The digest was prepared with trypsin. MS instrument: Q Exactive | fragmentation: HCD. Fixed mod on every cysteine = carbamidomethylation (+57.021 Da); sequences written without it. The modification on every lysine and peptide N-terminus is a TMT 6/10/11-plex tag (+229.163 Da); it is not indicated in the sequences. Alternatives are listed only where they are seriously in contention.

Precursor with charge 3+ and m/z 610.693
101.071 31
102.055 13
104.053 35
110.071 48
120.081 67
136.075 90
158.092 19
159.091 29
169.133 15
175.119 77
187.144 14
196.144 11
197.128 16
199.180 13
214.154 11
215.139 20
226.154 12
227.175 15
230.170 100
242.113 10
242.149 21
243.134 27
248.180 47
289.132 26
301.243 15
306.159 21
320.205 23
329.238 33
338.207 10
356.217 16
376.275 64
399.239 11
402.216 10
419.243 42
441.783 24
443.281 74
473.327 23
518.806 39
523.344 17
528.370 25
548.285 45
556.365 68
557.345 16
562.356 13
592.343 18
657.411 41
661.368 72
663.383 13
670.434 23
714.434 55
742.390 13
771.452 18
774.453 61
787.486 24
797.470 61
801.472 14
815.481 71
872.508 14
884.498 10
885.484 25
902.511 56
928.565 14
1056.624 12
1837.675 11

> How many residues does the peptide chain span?
14 residues in total.

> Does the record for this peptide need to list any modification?
No.

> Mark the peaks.
ion	m/z
immonium Q	101.071
immonium E	102.055
immonium M	104.053
y1-NH3	158.092
y1	175.119
int(LT-CO)	187.144
int(LT-H2O)	197.128
int(LL-CO)	199.180
int(IQ-CO)	214.154
int(LT)	215.139
int(LL)	227.175
whole tag	230.170
int(IQ)	242.149
int(LE)	243.134
y2-NH3	289.132
a1	301.243
y2	306.159
b1	329.238
int(LLE-H2O)	338.207
int(LLE)	356.217
y3-NH3	402.216
y3	419.243
b2	443.281
a3	528.370
y4	548.285
b3	556.365
b4	657.411
y5	661.368
b5	714.434
y6	774.453
a6	787.486
b6-H2O	797.470
b6	815.481
y7-H2O	884.498
y7-NH3	885.484
y7	902.511
b7	928.565
b8	1056.624

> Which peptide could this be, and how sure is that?
VNLTGTIQLLEIMR (0.99)

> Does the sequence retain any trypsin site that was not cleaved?
No missed sites.